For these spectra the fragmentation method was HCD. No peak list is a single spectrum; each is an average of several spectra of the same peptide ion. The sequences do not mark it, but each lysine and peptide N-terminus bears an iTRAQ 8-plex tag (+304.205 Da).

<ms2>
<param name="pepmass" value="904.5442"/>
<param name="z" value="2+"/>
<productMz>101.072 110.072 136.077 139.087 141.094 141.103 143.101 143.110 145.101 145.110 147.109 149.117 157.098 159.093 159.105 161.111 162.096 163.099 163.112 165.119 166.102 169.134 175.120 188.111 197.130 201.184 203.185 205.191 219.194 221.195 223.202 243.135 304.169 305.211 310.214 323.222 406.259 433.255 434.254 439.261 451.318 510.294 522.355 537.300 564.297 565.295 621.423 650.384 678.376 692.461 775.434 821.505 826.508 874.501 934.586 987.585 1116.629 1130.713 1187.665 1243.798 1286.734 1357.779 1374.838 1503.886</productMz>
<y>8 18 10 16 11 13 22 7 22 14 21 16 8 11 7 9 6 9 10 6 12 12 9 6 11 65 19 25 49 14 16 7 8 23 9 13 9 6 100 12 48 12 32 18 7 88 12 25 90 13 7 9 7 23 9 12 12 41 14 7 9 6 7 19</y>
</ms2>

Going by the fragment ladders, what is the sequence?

The precursor at m/z 904.5442 with charge 2+ has a neutral mass of 1807.074 Da.

y-ion series, C-terminus onward, starting at 19.018 (water plus a proton):
y1 451.318: +432.300 = K(+304.21)
y2 522.355: +71.037 = A
y3 621.423: +99.068 = V
y4 692.461: +71.038 = A
y5 821.505: +129.044 = E
y6 934.586: +113.081 = L/I
y8 1130.713: +196.127 = maybe P + V; order not shown
y9 1243.798: +113.085 = L/I
y10 1374.838: +131.040 = M
Interval from the last y ion to the full peptide (MH+): 433.24 = E with the terminal +304.21

b ladder as read from the N-terminus, with a proton (1.007) as the base:
b1 434.254: +433.247 = E with the terminal +304.21
b2 565.295: +131.041 = M
b3 678.376: +113.081 = L/I
b4 775.434: +97.058 = P
b5 874.501: +99.067 = V
b6 987.585: +113.084 = L/I
b7 1116.629: +129.044 = E
b8 1187.665: +71.036 = A
b9 1286.734: +99.069 = V
b10 1357.779: +71.045 = A
Mass difference, last b ion to MH+ minus H2O: 432.29 = K(+304.21)

matched_peptide = EMLPVLEAVAK; calculated_mass = 1807.074 Da. Caveat: nothing in these steps tells L from I.

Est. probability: 99%
Fragment ions: 169.13 = int. PV-CO; 197.13 = int. PV; 243.14 = int. LE; 305.21 = cleaved tag; 310.21 = int. LPV; 406.26 = a1; 434.25 = b1; 439.26 = int. PVLE; 451.32 = y1; 510.29 = int. PVLEA; 522.36 = y2; 537.30 = a2; 565.30 = b2; 621.42 = y3; 650.38 = a3; 678.38 = b3; 692.46 = y4; 775.43 = b4; 821.51 = y5; 874.50 = b5; 934.59 = y6; 987.59 = b6; 1116.63 = b7; 1130.71 = y8; 1187.67 = b8; 1243.80 = y9; 1286.73 = b9; 1357.78 = b10; 1374.84 = y10